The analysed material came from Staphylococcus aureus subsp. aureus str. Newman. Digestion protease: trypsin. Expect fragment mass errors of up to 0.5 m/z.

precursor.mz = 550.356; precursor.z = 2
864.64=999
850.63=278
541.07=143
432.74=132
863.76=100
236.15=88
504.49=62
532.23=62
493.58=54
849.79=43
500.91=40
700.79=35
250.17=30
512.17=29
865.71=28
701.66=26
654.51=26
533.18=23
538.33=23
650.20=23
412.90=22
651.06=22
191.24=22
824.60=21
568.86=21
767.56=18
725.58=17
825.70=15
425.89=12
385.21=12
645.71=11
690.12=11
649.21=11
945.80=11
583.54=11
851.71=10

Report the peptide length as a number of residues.
A total of 10 residues.

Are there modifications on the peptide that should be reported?
Yes. Modification list: a heavy SILAC label on K2 and a heavy SILAC label on K10.

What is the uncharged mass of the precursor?
M = (m/z − 1.00728) × 2 = 1098.697 Da.

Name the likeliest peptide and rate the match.
VK(+8.01)PIASIIDK(+8.01), almost certain

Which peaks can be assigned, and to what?
654.51 = y6, 864.64 = y8, 432.74 = y8++, 500.91 = y9++, 236.15 = b2, 541.07 = precursor-H2O++, 865.71 = y8 13C

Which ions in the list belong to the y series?
y6, y8 and y9.

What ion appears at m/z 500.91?
m/z 500.91: y9++, the last 9 residues (KPIASIIDK), charge 2+.

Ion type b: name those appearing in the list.
b2.

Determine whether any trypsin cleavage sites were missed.
None were missed.